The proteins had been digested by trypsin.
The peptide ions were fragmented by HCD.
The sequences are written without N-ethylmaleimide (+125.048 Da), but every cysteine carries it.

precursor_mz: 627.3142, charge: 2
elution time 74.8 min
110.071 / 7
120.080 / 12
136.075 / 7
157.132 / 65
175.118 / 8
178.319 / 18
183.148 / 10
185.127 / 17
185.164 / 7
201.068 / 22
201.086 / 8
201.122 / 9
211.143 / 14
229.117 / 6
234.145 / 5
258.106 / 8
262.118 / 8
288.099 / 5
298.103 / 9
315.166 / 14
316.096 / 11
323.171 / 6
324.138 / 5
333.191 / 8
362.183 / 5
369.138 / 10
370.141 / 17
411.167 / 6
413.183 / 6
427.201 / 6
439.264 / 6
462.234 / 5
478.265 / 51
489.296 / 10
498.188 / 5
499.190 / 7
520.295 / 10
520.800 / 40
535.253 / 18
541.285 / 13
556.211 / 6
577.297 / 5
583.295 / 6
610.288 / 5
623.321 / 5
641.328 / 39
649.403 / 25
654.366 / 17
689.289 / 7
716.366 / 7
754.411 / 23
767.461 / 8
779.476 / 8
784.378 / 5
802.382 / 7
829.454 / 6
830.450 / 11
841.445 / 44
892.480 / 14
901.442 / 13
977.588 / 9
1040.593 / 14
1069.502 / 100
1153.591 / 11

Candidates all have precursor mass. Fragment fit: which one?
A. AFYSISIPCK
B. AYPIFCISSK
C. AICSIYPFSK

C fits best. Match counts for b and y ions: 0 for A, 1 for B and 9 for C.

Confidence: 99%
Assignments:
* 120.080 = F immonium
* 136.075 = Y immonium
* 157.132 = a2
* 185.127 = b2
* 201.122 = internal-SI
* 234.145 = y2
* 288.099 = internal-CS-CO
* 316.096 = internal-CS
* 413.183 = b3
* 478.265 = y4
* 535.253 = y8++
* 623.321 = y5-H2O
* 641.328 = y5
* 754.411 = y6
* 841.445 = y7
* 1069.502 = y8